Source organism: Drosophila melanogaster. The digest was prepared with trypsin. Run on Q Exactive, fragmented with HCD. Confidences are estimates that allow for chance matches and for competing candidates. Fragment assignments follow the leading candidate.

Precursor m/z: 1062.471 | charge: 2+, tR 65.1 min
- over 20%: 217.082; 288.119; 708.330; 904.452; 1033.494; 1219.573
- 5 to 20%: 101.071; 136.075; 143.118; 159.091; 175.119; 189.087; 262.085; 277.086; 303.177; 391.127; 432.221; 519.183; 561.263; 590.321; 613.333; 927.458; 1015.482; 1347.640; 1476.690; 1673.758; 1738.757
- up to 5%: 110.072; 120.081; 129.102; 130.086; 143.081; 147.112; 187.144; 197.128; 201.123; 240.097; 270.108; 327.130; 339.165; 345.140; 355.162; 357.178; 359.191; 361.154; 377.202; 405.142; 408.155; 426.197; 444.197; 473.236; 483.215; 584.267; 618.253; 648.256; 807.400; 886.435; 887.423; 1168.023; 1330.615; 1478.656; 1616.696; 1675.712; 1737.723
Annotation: 175.119 (y1 +R) | 303.177 (y2 +Q) | 432.221 (y3 +E) | 561.263 (y4 +E) | 708.330 (y5 +F) | 807.400 (y6 +V) | 904.452 (y7 +P) | 1033.494 (y8 +E) | 1219.573 (y9 +W) | 1347.640 (y10 +Q) | 217.082 (b2 +SE) | 288.119 (b3 +A) | 886.435 (y7-H2O) | 887.423 (y7-NH3) | 1015.482 (y8-H2O) | 1330.615 (y10-NH3) | 1673.758 (y14-CH4SO) | 270.108 (b3-H2O) | 426.197 (b5-H2O) | 483.215 (b6-H2O) | 584.267 (b7-CH4SO) | 189.087 (a2) | 197.128 (internal PV) | 262.085 (internal GGM[+15.9949]) | 277.086 (internal M[+15.9949]E) | 357.178 (internal EAVG) | 361.154 (internal VGGM[+15.9949]) | 391.127 (internal GGM[+15.9949]E) | 405.142 (internal M[+15.9949]EQ) | 473.236 (internal EPVF) | 101.071 (imm Q) | 120.081 (imm F) | 159.091 (imm W)
Peptide call: SEAVGGM[+15.9949]EQWEPVFEEQR, near certain
Modified residues: oxidation on M7
Chemical formula: C91H134N24O33S
Share of listed intensity explained: 77%
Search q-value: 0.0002
Organism: Drosophila melanogaster